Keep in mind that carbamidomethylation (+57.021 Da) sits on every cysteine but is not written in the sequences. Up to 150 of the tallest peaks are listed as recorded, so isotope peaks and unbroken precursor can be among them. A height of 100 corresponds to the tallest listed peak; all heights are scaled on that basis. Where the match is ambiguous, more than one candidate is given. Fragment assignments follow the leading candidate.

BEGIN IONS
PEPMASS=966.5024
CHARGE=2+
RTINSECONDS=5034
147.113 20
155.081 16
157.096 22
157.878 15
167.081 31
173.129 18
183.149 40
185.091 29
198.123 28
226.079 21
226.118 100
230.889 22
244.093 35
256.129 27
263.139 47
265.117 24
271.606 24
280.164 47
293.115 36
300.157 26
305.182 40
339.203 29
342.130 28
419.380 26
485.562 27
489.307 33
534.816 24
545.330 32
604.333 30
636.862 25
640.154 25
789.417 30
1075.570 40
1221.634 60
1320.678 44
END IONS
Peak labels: 147.113 is y1, 226.079 is b2-H2O, 244.093 is b2, 256.129 is internal APS, 300.157 is internal IDA, 305.182 is y3, 489.307 is y5, 604.333 is y6, 1221.634 is y11
Proposed sequence: ENAPSIVFIDEIDAIGTK
Estimated probability: 80%
Precursor neutral mass: 1930.990 Da

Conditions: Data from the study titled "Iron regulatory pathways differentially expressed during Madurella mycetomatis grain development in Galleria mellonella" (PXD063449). Sample: Madurella mycetomatis. Sample details: strain: MM55; material: mycelia; treatment: iron limitation; time: 7 days; medium: iron-deplete yeast nitrogen base with glucose and glutamine, pH 6.5; extract: SDS lysate, FASP tryptic digest. Proteins were proteolysed with trypsin. Precursors were fragmented using HCD; instrument: Q Exactive.